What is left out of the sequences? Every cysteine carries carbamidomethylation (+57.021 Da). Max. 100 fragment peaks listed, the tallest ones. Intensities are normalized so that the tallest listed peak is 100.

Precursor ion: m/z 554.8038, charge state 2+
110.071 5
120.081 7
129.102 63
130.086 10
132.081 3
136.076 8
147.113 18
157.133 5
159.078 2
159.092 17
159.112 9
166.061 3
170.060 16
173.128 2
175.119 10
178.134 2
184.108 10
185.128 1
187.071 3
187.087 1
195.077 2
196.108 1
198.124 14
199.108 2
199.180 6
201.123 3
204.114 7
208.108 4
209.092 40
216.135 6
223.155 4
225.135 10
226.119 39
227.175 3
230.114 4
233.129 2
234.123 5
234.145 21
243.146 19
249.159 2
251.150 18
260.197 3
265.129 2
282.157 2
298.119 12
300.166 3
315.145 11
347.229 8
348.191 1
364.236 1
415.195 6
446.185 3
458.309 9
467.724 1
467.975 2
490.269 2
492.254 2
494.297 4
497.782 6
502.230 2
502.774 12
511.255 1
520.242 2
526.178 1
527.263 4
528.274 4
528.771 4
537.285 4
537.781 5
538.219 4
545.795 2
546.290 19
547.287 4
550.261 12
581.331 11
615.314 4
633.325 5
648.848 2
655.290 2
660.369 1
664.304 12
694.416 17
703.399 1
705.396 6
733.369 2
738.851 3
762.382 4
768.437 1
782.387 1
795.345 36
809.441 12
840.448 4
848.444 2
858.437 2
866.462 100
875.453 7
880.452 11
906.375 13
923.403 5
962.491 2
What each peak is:
147.11  y1 +K
234.15  y2 +S
347.23  y3 +L
494.30  y4 +F
581.33  y5 +S
694.42  y6 +L
809.44  y7 +D
866.46  y8 +G
497.78  y9^2+ +K
243.15  b2 +NK
300.17  b3 +G
415.20  b4 +D
528.27  b5 +L
615.31  b6 +S
762.38  b7 +F
875.45  b8 +L
962.49  b9 +S
129.10  y1-H2O
130.09  y1-NH3
216.14  y2-H2O
848.44  y8-H2O
225.14  b2-H2O
226.12  b2-NH3
282.16  b3-H2O
511.26  b5-NH3
858.44  b8-NH3
545.80  p-H2O^2+
546.29  p-NH3^2+
173.13  int LS-CO
201.12  int LS
348.19  int LSF
120.08  imm. F
Proposed peptide: NKGDLSFLSK (almost certain, 99%)
Theoretical neutral mass: 1107.5924 Da; Mass error: +0.6 ppm; Protein match: Outer dynein arm-docking complex subunit 4 (ODAD4, Q96NG3); Residues: 141-150; Organism: Homo sapiens; Order not shown by the fragments: none

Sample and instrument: In terms of species, the sample is from Homo sapiens. Fragmentation by HCD.